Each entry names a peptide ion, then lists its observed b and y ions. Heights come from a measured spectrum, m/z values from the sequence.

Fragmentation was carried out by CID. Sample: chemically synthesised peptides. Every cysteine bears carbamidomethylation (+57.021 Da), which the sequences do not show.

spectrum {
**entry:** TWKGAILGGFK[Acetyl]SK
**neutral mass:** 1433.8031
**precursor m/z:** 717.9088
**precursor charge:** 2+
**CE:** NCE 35
|| 质荷比 || 相对强度 (%) || 归属 ||
|| 234.145 || 2 || y2+ ||
|| 288.134 || 13 || b2+ ||
|| 404.250 || 5 || y3+ ||
|| 416.229 || 3 || b3+ ||
|| 473.251 || 6 || b4+ ||
|| 510.298 || 1 || y10++ ||
|| 516.287 || 2 || b10++ ||
|| 544.288 || 11 || b5+ ||
|| 551.319 || 4 || y4+ ||
|| 574.345 || 100 || y11++ ||
|| 601.340 || 3 || b11++ ||
|| 608.340 || 12 || y5+ ||
|| 644.856 || 1 || b12++ ||
|| 657.372 || 25 || b6+ ||
|| 665.362 || 52 || y6+ ||
|| 667.385 || 7 || y12++ ||
|| 770.456 || 24 || b7+ ||
|| 778.446 || 50 || y7+ ||
|| 827.477 || 7 || b8+ ||
|| 884.499 || 3 || b9+ ||
|| 891.530 || 28 || y8+ ||
|| 962.567 || 16 || y9+ ||
|| 1019.588 || 87 || y10+ ||
|| 1031.567 || 3 || b10+ ||
|| 1147.683 || 16 || y11+ ||
|| 1201.673 || 6 || b11+ ||
|| 1288.705 || 5 || b12+ ||
}

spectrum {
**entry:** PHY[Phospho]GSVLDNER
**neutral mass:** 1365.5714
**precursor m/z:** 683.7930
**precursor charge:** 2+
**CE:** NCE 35
|| 质荷比 || 相对强度 (%) || 归属 ||
|| 235.119 || 28 || b2+ ||
|| 304.162 || 3 || y2+ ||
|| 311.605 || 4 || b5++ ||
|| 373.196 || 2 || y6++ ||
|| 418.204 || 43 || y3+ ||
|| 478.149 || 20 || b3+ ||
|| 532.216 || 5 || b9++ ||
|| 533.231 || 20 || y4+ ||
|| 535.170 || 5 || b4+ ||
|| 596.737 || 2 || b10++ ||
|| 622.202 || 6 || b5+ ||
|| 635.267 || 100 || y10++ ||
|| 646.315 || 29 || y5+ ||
|| 721.271 || 13 || b6+ ||
|| 745.384 || 11 || y6+ ||
|| 832.416 || 8 || y7+ ||
|| 834.355 || 16 || b7+ ||
|| 889.437 || 37 || y8+ ||
|| 949.382 || 45 || b8+ ||
|| 1063.424 || 5 || b9+ ||
|| 1132.467 || 64 || y9+ ||
|| 1192.467 || 11 || b10+ ||
|| 1269.526 || 2 || y10+ ||
}

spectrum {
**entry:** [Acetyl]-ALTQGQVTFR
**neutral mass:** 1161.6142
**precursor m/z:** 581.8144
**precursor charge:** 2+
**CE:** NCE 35
|| 质荷比 || 相对强度 (%) || 归属 ||
|| 175.119 || 7 || y1+ ||
|| 227.139 || 15 || b2+ ||
|| 322.187 || 50 || y2+ ||
|| 325.685 || 4 || y5++ ||
|| 328.187 || 38 || b3+ ||
|| 354.195 || 4 || y6++ ||
|| 418.225 || 6 || y7++ ||
|| 423.235 || 84 || y3+ ||
|| 456.245 || 18 || b4+ ||
|| 468.749 || 91 || y8++ ||
|| 513.267 || 15 || b5+ ||
|| 522.303 || 45 || y4+ ||
|| 525.291 || 84 || y9++ ||
|| 641.325 || 20 || b6+ ||
|| 650.362 || 19 || y5+ ||
|| 707.383 || 100 || y6+ ||
|| 740.394 || 77 || b7+ ||
|| 835.442 || 38 || y7+ ||
|| 841.441 || 44 || b8+ ||
|| 936.490 || 15 || y8+ ||
|| 988.510 || 5 || b9+ ||
}

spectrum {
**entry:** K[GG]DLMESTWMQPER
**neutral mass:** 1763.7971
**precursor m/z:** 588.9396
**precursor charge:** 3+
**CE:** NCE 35
|| 质荷比 || 相对强度 (%) || 归属 ||
|| 175.119 || 3 || y1+ ||
|| 201.111 || 3 || y3++ ||
|| 265.140 || 3 || y4++ ||
|| 304.162 || 2 || y2+ ||
|| 330.660 || 16 || y5++ ||
|| 358.172 || 3 || b2+ ||
|| 401.214 || 100 || y3+ ||
|| 409.689 || 1 || b6++ ||
|| 423.700 || 36 || y6++ ||
|| 460.213 || 8 || b7++ ||
|| 471.256 || 5 || b3+ ||
|| 474.224 || 10 || y7++ ||
|| 529.273 || 78 || y4+ ||
|| 553.253 || 68 || b8++ ||
|| 582.261 || 3 || y9++ ||
|| 602.297 || 8 || b4+ ||
|| 618.773 || 51 || b9++ ||
|| 647.781 || 3 || y10++ ||
|| 660.313 || 85 || y5+ ||
|| 682.802 || 62 || b10++ ||
|| 704.323 || 3 || y11++ ||
|| 731.339 || 13 || b5+ ||
|| 761.837 || 3 || y12++ ||
|| 795.850 || 10 || b12++ ||
|| 818.371 || 9 || b6+ ||
|| 846.393 || 21 || y6+ ||
|| 919.419 || 19 || b7+ ||
|| 947.440 || 2 || y7+ ||
|| 1105.498 || 12 || b8+ ||
|| 1236.539 || 5 || b9+ ||
}

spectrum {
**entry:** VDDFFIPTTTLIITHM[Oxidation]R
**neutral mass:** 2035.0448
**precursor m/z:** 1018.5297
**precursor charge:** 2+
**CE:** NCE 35
|| 质荷比 || 相对强度 (%) || 归属 ||
|| 459.213 || 2 || y3+ ||
|| 477.198 || 2 || b4+ ||
|| 560.261 || 6 || y4+ ||
|| 624.266 || 8 || b5+ ||
|| 650.358 || 7 || y11++ ||
|| 673.345 || 6 || y5+ ||
|| 706.900 || 6 || y12++ ||
|| 737.350 || 11 || b6+ ||
|| 780.434 || 2 || y13++ ||
|| 786.429 || 4 || y6+ ||
|| 853.969 || 10 || y14++ ||
|| 899.513 || 3 || y7+ ||
|| 911.482 || 12 || y15++ ||
|| 1000.561 || 12 || y8+ ||
|| 1101.609 || 3 || y9+ ||
|| 1202.656 || 2 || y10+ ||
|| 1299.709 || 100 || y11+ ||
|| 1363.714 || 2 || b12+ ||
|| 1412.793 || 8 || y12+ ||
|| 1476.798 || 1 || b13+ ||
|| 1559.861 || 2 || y13+ ||
}

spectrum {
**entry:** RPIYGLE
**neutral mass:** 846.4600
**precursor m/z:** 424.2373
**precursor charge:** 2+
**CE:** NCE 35
|| 质荷比 || 相对强度 (%) || 归属 ||
|| 148.060 || 39 || y1+ ||
|| 254.161 || 11 || b2+ ||
|| 261.145 || 6 || y2+ ||
|| 294.169 || 2 || b5++ ||
|| 318.166 || 6 || y3+ ||
|| 350.711 || 34 || b6++ ||
|| 367.245 || 17 || b3+ ||
|| 481.229 || 13 || y4+ ||
|| 530.309 || 14 || b4+ ||
|| 587.330 || 17 || b5+ ||
|| 594.313 || 8 || y5+ ||
|| 700.414 || 100 || b6+ ||
}

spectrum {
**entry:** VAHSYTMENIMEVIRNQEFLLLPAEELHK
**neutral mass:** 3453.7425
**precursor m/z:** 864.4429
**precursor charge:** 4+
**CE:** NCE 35
|| 质荷比 || 相对强度 (%) || 归属 ||
|| 412.219 || 11 || y7++ ||
|| 468.761 || 2 || y8++ ||
|| 525.303 || 2 || y9++ ||
|| 526.298 || 2 || y4+ ||
|| 558.267 || 1 || b5+ ||
|| 573.766 || 2 || b10++ ||
|| 581.845 || 1 || y10++ ||
|| 630.306 || 1 || b16+++ ||
|| 639.286 || 2 || b11++ ||
|| 655.341 || 3 || y5+ ||
|| 659.315 || 2 || b6+ ||
|| 672.992 || 3 || b17+++ ||
|| 703.808 || 5 || b12++ ||
|| 716.007 || 22 || b18+++ ||
|| 719.901 || 2 || y12++ ||
|| 726.378 || 5 || y6+ ||
|| 753.342 || 6 || b13++ ||
|| 765.030 || 19 || b19+++ ||
|| 770.416 || 4 || y19+++ ||
|| 783.930 || 4 || y13++ ||
|| 790.355 || 3 || b7+ ||
|| 802.724 || 8 || b20+++ ||
|| 808.110 || 3 || y20+++ ||
|| 809.884 || 6 || b14++ ||
|| 823.431 || 100 || y7+ ||
|| 840.419 || 8 || b21+++ ||
|| 840.951 || 6 || y14++ ||
|| 846.125 || 9 || y21+++ ||
|| 887.934 || 10 || b15++ ||
|| 889.139 || 5 || y22+++ ||
|| 910.464 || 3 || b23+++ ||
|| 919.398 || 3 || b8+ ||
|| 932.819 || 2 || y23+++ ||
|| 934.144 || 2 || b24+++ ||
|| 936.515 || 17 || y8+ ||
|| 944.956 || 3 || b16++ ||
|| 966.502 || 6 || y24+++ ||
|| 975.544 || 3 || y16++ ||
|| 1008.985 || 7 || b17++ ||
|| 1020.172 || 2 || b26+++ ||
|| 1020.856 || 4 || y25+++ ||
|| 1025.078 || 2 || y17++ ||
|| 1033.441 || 3 || b9+ ||
|| 1049.599 || 11 || y9+ ||
|| 1057.867 || 2 || b27+++ ||
|| 1073.506 || 44 || b18++ ||
|| 1089.599 || 5 || y18++ ||
|| 1095.553 || 4 || y27+++ ||
|| 1103.553 || 3 || b28+++ ||
|| 1119.232 || 4 || y28+++ ||
|| 1147.041 || 58 || b19++ ||
|| 1155.120 || 3 || y19++ ||
|| 1162.683 || 3 || y10+ ||
|| 1203.583 || 51 || b20++ ||
|| 1211.662 || 2 || y20++ ||
|| 1260.125 || 31 || b21++ ||
|| 1309.751 || 1 || y11+ ||
|| 1316.667 || 12 || b22++ ||
|| 1618.760 || 1 || b14+ ||
}

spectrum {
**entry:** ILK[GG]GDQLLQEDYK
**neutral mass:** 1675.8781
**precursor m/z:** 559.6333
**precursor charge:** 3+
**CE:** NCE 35
|| 质荷比 || 相对强度 (%) || 归属 ||
|| 213.105 || 1 || y3++ ||
|| 227.175 || 18 || b2+ ||
|| 310.176 || 20 || y2+ ||
|| 321.184 || 2 || b5++ ||
|| 341.656 || 9 || y5++ ||
|| 385.214 || 12 || b6++ ||
|| 398.198 || 30 || y6++ ||
|| 425.203 || 8 || y3+ ||
|| 441.756 || 56 || b7++ ||
|| 454.740 || 11 || y7++ ||
|| 469.313 || 11 || b3+ ||
|| 498.298 || 65 || b8++ ||
|| 518.769 || 6 || y8++ ||
|| 526.335 || 3 || b4+ ||
|| 554.246 || 11 || y4+ ||
|| 576.283 || 2 || y9++ ||
|| 604.793 || 8 || y10++ ||
|| 626.848 || 9 || b10++ ||
|| 641.362 || 6 || b5+ ||
|| 682.304 || 100 || y5+ ||
|| 684.362 || 38 || b11++ ||
|| 725.862 || 64 || y11++ ||
|| 765.894 || 9 || b12++ ||
|| 769.420 || 26 || b6+ ||
|| 782.404 || 12 || y12++ ||
|| 795.388 || 50 || y6+ ||
|| 882.504 || 32 || b7+ ||
|| 908.472 || 7 || y7+ ||
|| 995.588 || 4 || b8+ ||
}

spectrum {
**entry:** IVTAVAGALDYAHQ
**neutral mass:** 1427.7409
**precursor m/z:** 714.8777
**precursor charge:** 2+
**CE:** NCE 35
|| 质荷比 || 相对强度 (%) || 归属 ||
|| 284.135 || 10 || y2+ ||
|| 314.207 || 3 || b3+ ||
|| 355.172 || 6 || y3+ ||
|| 385.245 || 10 || b4+ ||
|| 484.313 || 17 || b5+ ||
|| 518.236 || 27 || y4+ ||
|| 522.759 || 2 || y10++ ||
|| 555.350 || 33 || b6+ ||
|| 608.801 || 14 || y12++ ||
|| 612.372 || 11 || b7+ ||
|| 633.263 || 52 || y5+ ||
|| 641.843 || 7 || b13++ ||
|| 658.336 || 2 || y13++ ||
|| 683.409 || 31 || b8+ ||
|| 746.347 || 39 || y6+ ||
|| 796.493 || 29 || b9+ ||
|| 817.384 || 22 || y7+ ||
|| 874.405 || 100 || y8+ ||
|| 911.520 || 20 || b10+ ||
|| 945.442 || 69 || y9+ ||
|| 1044.511 || 13 || y10+ ||
|| 1074.583 || 7 || b11+ ||
|| 1115.548 || 5 || y11+ ||
|| 1145.620 || 12 || b12+ ||
|| 1216.596 || 12 || y12+ ||
|| 1282.679 || 9 || b13+ ||
}

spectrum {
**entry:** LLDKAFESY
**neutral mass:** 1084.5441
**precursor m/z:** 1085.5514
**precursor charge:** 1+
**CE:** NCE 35
|| 质荷比 || 相对强度 (%) || 归属 ||
|| 342.202 || 3 || b3+ ||
|| 470.297 || 14 || b4+ ||
|| 541.334 || 30 || b5+ ||
|| 545.224 || 4 || y4+ ||
|| 688.403 || 44 || b6+ ||
|| 744.356 || 19 || y6+ ||
|| 817.445 || 100 || b7+ ||
|| 859.383 || 24 || y7+ ||
|| 904.477 || 74 || b8+ ||
|| 972.467 || 2 || y8+ ||
}